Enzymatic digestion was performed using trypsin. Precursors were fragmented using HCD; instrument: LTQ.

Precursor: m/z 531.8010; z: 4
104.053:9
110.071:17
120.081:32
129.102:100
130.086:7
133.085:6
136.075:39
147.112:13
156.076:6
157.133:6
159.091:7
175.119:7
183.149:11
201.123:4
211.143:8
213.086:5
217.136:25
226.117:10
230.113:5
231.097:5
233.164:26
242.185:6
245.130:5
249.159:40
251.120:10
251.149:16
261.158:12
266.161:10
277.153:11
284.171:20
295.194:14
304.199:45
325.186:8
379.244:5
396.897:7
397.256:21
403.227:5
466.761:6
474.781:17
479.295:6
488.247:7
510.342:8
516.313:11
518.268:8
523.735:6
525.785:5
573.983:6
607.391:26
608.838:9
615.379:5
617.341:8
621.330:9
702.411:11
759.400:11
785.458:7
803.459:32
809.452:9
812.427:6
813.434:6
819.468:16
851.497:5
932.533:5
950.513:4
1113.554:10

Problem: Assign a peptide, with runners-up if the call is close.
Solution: YIKPDFKPQVVSDPLLHK
Certainty: almost certain, 99%

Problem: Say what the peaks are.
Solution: 129.102 is y1-18, 304.199 is y5^2, 249.159 is a2, 136.075 is Imm-Y, 120.081 is Imm-F, 607.391 is y5, 397.256 is y3, 284.171 is y2, 110.071 is Imm-H, 147.112 is y1, 759.400 is b13^2, 277.153 is b2, 266.161 is y2-18, 608.838 is b10^2, 809.452 is y7, 510.342 is y4, 325.186 is int. PQV, 130.086 is y1-17, 488.247 is int. KPDF, 573.983 is y15^3, 379.244 is y3-18

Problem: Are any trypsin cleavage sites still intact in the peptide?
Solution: None present.

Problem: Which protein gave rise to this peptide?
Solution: Beta-ureidopropionase (PYD3, Q8H183), residues 388 to 405 (not unique: other genes encoding it, 1).